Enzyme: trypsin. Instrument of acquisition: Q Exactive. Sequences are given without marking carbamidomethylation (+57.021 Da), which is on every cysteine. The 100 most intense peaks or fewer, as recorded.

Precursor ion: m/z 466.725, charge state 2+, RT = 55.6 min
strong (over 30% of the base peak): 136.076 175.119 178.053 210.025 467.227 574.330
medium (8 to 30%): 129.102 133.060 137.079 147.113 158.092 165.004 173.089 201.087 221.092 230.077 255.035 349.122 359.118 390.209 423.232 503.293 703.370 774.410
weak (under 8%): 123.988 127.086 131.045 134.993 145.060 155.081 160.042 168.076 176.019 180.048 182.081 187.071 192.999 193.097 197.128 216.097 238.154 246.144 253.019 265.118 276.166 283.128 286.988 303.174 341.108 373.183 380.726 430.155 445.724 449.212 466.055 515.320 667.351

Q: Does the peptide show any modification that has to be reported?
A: Yes. Modification(s): carbamylation on the N-terminus.

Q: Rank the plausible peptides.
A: {"(+43.01)-DAEALSQR": "probable"}

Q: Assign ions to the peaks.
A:
- y1, 175.12
- y2, 303.17
- y3, 390.21
- y4, 503.29
- y5, 574.33
- y6, 703.37
- y7, 774.41
- b2, 230.08
- b3, 359.12
- b4, 430.16
- y1-NH3, 158.09
- y3-NH3, 373.18
- b3-H2O, 341.11
- a1, 131.05

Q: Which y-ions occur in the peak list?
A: y1, y2, y3, y4, y5, y6 and y7.

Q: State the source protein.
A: Myosin-10 (MYH10, P35580), residues 1400 to 1407.

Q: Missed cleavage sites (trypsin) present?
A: No site was missed.